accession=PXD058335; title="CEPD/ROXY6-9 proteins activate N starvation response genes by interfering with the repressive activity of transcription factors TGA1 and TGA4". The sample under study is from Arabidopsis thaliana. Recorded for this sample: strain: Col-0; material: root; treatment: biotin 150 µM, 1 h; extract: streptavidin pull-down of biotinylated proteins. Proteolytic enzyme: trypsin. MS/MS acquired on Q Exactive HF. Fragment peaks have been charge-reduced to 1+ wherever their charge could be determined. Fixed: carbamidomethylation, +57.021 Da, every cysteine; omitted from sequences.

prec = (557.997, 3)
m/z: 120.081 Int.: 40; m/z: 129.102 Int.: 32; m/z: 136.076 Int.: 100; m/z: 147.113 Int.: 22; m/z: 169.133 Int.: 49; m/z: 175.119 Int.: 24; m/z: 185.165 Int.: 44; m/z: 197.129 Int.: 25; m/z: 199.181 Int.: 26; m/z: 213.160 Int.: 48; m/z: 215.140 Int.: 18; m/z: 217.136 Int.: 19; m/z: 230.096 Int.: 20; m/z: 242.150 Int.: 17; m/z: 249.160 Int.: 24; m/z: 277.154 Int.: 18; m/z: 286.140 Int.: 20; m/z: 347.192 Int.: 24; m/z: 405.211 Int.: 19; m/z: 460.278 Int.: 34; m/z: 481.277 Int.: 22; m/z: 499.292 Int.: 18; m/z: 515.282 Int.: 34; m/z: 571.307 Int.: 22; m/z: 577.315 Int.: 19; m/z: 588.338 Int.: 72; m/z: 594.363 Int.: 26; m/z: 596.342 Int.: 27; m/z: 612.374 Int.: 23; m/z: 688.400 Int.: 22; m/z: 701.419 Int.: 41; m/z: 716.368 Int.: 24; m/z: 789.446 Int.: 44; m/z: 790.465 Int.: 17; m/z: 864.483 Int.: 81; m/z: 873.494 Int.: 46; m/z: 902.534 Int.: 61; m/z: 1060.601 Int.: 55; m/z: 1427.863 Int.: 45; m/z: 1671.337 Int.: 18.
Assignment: EKQLLPVYIQIAT(fo)K
Conf.: strong, 90%
Lower-ranked matches: none
Mods: formylation on T13
Calculated monoisotopic mass: 1670.9607 Da
Share of listed intensity explained: 54%
Bond coverage: 8 of 13
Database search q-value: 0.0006
Assigned peaks: y1-H2O = 129.102; Y immonium = 136.076; y1 = 147.113; internal PV-CO = 169.133; internal PV = 197.129; internal QL = 242.150; internal YI-CO = 249.160; internal YI = 277.154; y3 = 347.192; internal YIQ = 405.211; y4 = 460.278; b4-H2O = 481.277; b4 = 499.292; y5-NH3 = 571.307; y5 = 588.338; b5-H2O = 594.363; b5 = 612.374; y6 = 701.419; y7 = 864.483; y9 = 1060.601